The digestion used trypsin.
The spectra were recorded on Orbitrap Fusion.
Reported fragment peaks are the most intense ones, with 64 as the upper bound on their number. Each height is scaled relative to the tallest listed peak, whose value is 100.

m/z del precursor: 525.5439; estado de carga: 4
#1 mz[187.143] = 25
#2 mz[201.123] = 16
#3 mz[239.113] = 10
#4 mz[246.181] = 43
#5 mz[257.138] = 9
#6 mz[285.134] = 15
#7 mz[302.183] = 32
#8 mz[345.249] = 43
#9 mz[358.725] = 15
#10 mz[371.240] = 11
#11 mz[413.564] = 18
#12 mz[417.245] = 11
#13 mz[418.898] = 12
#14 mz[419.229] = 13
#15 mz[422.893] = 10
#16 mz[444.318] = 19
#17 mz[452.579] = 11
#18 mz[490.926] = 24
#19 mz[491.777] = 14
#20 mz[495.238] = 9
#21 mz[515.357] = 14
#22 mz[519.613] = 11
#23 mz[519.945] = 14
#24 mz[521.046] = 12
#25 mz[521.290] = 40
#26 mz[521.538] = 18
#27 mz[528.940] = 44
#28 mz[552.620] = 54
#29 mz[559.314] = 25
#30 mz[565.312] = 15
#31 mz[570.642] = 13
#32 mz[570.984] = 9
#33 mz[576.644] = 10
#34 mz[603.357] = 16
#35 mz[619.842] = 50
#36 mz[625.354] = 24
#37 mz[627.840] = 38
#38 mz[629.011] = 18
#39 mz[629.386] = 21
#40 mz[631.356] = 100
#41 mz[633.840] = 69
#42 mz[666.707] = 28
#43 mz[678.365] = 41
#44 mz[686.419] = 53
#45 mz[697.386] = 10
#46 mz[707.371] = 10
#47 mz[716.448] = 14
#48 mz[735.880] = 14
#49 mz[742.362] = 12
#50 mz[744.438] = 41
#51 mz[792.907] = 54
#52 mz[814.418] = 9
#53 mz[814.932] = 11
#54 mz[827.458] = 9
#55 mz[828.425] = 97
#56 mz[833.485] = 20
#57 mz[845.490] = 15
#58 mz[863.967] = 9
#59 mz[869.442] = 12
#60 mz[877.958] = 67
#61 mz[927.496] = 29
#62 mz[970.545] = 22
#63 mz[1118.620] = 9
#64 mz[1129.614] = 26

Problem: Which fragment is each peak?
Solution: 187.143: a(2) | 239.113: int TH | 246.181: y(2) | 257.138: int HF-CO | 285.134: int HF | 345.249: y(3) | 371.240: b(3) | 417.245: y(8) 2+ | 418.898: y(11) 3+ | 419.229: y(11) 3+ iso1 | 422.893: b(10) 3+ | 444.318: y(4) | 452.579: y(12) 3+ | 490.926: b(12) 3+ | 491.777: b(8) 2+ | 515.357: y(5) | 521.046: p-H2O 4+ | 521.290: p-NH3 4+ | 521.538: p-NH3 4+ iso1 | 528.940: b(13) 3+ | 552.620: b(14) 3+ | 559.314: y(10) 2+ | 565.312: b(9) 2+ | 603.357: a(5) | 627.840: y(11) 2+ | 629.011: y(16) 3+ | 631.356: b(5) | 633.840: b(10) 2+ | 666.707: y(17) 3+ | 678.365: y(12) 2+ | 686.419: y(7) | 707.371: b(11) 2+ | 716.448: a(6) | 735.880: b(12) 2+ | 744.438: b(6) | 792.907: b(13) 2+ | 828.425: b(14) 2+ | 833.485: y(8) | 845.490: b(7) | 869.442: b(15)-NH3 2+ | 877.958: b(15) 2+ | 927.496: b(16) 2+ | 970.545: y(9) | 1129.614: b(9)

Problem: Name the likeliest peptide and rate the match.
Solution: TLRPYITHFHFGNAVVVK (0.99)

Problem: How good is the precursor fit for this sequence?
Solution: The calculated m/z comes out at 525.5442, for an error of -0.5 ppm.

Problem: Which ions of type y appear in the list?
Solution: y2, y3, y4, y5, y7, y8, y9, y10, y11, y12, y16 and y17.